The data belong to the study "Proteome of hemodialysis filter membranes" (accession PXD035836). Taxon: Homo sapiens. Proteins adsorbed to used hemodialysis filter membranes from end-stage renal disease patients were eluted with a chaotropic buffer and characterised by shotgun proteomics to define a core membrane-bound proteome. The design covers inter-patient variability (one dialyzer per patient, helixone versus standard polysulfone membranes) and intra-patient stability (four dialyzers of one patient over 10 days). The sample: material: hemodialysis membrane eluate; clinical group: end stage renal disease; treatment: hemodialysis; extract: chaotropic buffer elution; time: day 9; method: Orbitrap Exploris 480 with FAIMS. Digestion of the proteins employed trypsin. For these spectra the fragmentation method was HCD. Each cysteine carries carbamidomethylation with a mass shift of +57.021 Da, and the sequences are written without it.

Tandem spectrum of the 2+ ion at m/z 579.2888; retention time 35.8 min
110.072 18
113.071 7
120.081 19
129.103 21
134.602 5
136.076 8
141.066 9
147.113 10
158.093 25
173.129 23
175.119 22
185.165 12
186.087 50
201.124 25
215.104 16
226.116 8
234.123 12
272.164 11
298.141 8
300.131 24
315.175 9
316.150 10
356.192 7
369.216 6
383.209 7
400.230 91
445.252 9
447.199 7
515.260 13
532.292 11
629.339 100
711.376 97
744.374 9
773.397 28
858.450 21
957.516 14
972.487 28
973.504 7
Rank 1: NANFPVDPQR (firm, 99%)
Molecular formula: C50H76N16O16
Calculated monoisotopic mass: 1156.5625 Da
Precursor mass error: +0.5 ppm
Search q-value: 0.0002
Measured neutral mass: 1156.563 Da
Termini: one end was not made by the enzyme
Order taken from the database: N1-A2, P5-V6, P8-Q9
Peak assignments: 120.08 [imm(F)] | 158.09 [a2] | 175.12 [y1] | 186.09 [b2] | 215.10 [int(VD)] | 300.13 [b3] | 356.19 [y6++] | 383.21 [y3-NH3] | 400.23 [y3] | 447.20 [b4] | 515.26 [y4] | 711.38 [y6] | 858.45 [y7] | 972.49 [y8]